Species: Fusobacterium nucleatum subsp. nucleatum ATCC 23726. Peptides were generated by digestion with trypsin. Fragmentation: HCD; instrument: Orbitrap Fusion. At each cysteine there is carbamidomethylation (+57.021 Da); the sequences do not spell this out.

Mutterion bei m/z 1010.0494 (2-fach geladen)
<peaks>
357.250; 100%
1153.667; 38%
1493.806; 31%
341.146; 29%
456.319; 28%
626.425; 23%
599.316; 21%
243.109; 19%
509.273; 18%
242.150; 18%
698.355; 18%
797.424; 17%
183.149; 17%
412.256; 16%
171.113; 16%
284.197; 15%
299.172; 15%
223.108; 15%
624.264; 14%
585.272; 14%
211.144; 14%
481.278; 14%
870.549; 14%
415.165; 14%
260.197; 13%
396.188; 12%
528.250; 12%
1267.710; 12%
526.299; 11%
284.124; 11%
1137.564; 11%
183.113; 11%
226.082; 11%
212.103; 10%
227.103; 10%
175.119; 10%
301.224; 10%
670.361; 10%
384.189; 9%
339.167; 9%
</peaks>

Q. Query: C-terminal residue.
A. That is lysine (K).

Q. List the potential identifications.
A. IGLQNPENPADMIGIVPLK - almost certain, 99%

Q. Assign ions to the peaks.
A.
  171.113 b2
  183.149 int PL-28
  211.144 int PL
  212.103 int NP
  227.103 int PE
  242.150 int LQ
  243.109 int QN
  260.197 y2
  284.124 int PAD
  284.197 b3
  299.172 int GLQ
  341.146 int NPE
  357.250 y3
  412.256 b4
  415.165 int PADM
  456.319 y4
  509.273 b5-17
  526.299 b5
  528.250 int PADMI
  585.272 int PADMIG
  624.264 int PENPAD
  626.425 y6
  870.549 y8
  1153.667 y11
  1267.710 y12
  1493.806 y14